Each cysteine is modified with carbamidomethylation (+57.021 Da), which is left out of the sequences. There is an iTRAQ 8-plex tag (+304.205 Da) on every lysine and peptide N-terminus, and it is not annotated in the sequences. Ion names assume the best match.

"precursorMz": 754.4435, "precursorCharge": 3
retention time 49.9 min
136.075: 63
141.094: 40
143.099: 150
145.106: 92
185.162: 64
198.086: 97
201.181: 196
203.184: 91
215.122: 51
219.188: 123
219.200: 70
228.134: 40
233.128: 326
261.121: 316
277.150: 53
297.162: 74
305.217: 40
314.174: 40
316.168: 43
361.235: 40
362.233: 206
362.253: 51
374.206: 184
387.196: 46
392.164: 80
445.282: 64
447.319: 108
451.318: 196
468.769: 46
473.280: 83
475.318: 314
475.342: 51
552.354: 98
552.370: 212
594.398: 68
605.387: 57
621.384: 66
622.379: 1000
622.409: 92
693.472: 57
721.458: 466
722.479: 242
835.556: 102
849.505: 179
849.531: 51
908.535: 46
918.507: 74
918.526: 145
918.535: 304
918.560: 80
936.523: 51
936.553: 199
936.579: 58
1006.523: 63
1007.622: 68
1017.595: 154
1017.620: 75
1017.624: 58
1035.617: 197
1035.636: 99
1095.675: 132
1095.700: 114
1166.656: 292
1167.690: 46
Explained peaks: b3 622.379, b4 721.458, b2 475.318, b6-H2O 918.535, b8 1166.656, y4 722.479, y2 552.370, b1 362.233, b6 936.553, b7 1035.617, y1 451.318, internal-PYL 374.206, b5 849.505, b7-H2O 1017.595, y7 1095.675, a2 447.319, y5 835.556, internal-PYLV 473.280, internal-MPY 392.164, a7 1007.622, a3 594.398, Imm-Y 136.075, y3-H2O 605.387, internal-VQ 228.134
Leading candidate: GIFVQSVMPYLVATK
Conf.: 99%
Monoisotopic mass: 2260.3115 Da
Precursor error: -1.2 ppm
Share of listed intensity explained: 59%
Backbone bonds with an ion: 12 of 14
Protein's organism: Mus musculus
Observed mass: 2260.309 Da
Order taken from the database: P9-Y10, V12-A13

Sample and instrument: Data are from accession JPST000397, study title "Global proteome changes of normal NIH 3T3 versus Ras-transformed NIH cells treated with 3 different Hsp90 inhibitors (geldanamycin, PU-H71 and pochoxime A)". Taxon: Mus musculus. The protease used was trypsin. Mass spectrometer used: TripleTOF 5600.